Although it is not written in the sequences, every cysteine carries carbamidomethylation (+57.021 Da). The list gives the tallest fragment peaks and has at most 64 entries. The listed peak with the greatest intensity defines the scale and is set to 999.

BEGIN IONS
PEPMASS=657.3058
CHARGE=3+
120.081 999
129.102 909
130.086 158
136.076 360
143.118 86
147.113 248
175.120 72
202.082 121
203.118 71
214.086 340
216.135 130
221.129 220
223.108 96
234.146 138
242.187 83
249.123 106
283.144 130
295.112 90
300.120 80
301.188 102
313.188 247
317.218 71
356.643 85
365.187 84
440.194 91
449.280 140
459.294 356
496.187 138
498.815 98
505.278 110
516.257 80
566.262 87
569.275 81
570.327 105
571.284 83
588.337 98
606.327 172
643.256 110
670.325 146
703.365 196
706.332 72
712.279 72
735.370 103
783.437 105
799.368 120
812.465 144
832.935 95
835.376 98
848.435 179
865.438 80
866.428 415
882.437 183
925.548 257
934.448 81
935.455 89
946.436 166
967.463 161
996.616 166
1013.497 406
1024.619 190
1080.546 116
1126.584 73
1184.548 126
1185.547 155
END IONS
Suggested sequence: FM[Oxidation]SNFSNIFYDEPSKK, confident
Mods: oxidation on M2 | Chemical formula: C90H128N20O28S | Theoretical neutral mass: 1968.8928 Da | Measured neutral mass: 1968.896 Da
Labelled peaks:
147.11	y1
459.29	y4
588.34	y5
703.37	y6
866.43	y7
1013.50	y8
1126.58	y9
295.11	b2
496.19	b4
643.26	b5
129.10	y1-H2O
130.09	y1-NH3
570.33	y5-H2O
712.28	b6-H2O
313.19	int(PSK)
120.08	imm. F
136.08	imm. Y

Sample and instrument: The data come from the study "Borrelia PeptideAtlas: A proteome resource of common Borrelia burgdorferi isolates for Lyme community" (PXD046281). Sample organism: Borreliella burgdorferi. Recorded for this sample: run type: fraction series; strain: B31-5A4; extract: total proteome, high pH reversed-phase fractionation; fraction: fraction 10.